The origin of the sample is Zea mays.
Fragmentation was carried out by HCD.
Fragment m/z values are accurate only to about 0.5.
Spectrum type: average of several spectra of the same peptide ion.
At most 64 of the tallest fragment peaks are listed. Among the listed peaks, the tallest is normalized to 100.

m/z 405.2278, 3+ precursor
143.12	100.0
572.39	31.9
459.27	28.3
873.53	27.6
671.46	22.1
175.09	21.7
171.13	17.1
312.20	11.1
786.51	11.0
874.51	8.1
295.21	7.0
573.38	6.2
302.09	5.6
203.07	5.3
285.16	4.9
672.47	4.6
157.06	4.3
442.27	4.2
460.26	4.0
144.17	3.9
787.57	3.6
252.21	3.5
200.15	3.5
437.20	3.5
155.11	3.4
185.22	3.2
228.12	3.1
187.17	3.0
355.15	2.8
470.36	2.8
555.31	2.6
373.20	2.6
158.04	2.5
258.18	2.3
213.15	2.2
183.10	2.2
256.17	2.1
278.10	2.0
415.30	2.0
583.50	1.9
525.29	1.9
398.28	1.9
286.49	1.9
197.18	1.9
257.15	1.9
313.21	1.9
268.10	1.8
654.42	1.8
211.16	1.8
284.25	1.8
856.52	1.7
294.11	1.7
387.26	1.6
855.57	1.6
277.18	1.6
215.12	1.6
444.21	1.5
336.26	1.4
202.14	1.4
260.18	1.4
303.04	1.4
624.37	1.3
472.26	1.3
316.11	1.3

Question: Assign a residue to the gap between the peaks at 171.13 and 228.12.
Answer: Here the gap is 56.99, a match for glycine (G) with its residue mass of 57.02.

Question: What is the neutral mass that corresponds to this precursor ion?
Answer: Subtract 1.00728 from the m/z and multiply the result by 3: 1212.662 Da.

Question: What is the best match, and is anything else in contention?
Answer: GLGLSDVLFHR (very high, 99%)

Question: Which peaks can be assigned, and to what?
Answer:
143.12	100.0 a2
572.39	31.9 y4
459.27	28.3 y3
873.53	27.6 y7
671.46	22.1 y5
175.09	21.7 y1
171.13	17.1 b2
312.20	11.1 y2
786.51	11.0 y6
874.51	8.1 y7 isotope
295.21	7.0 y2-NH3
573.38	6.2 y4 isotope
302.09	5.6 n/a
203.07	5.3 n/a
285.16	4.9 n/a
672.47	4.6 y5 isotope
157.06	4.3 n/a
442.27	4.2 y3-NH3
460.26	4.0 y3 isotope
144.17	3.9 n/a
787.57	3.6 y6 isotope
252.21	3.5 n/a
200.15	3.5 a3
437.20	3.5 y7++
155.11	3.4 n/a
185.22	3.2 n/a
228.12	3.1 b3
187.17	3.0 n/a
355.15	2.8 n/a
470.36	2.8 n/a
555.31	2.6 y4-NH3
373.20	2.6 n/a
158.04	2.5 n/a
258.18	2.3 n/a
213.15	2.2 n/a
183.10	2.2 n/a
256.17	2.1 n/a
278.10	2.0 n/a
415.30	2.0 n/a
583.50	1.9 n/a
525.29	1.9 n/a
398.28	1.9 n/a
286.49	1.9 n/a
197.18	1.9 n/a
257.15	1.9 n/a
313.21	1.9 n/a
268.10	1.8 n/a
654.42	1.8 n/a
211.16	1.8 n/a
284.25	1.8 n/a
856.52	1.7 n/a
294.11	1.7 n/a
387.26	1.6 n/a
855.57	1.6 n/a
277.18	1.6 n/a
215.12	1.6 n/a
444.21	1.5 n/a
336.26	1.4 n/a
202.14	1.4 n/a
260.18	1.4 n/a
303.04	1.4 n/a
624.37	1.3 n/a
472.26	1.3 n/a
316.11	1.3 n/a

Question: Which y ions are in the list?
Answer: y1, y2, y3, y4, y5, y6 and y7.

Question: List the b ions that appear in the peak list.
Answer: b2 and b3.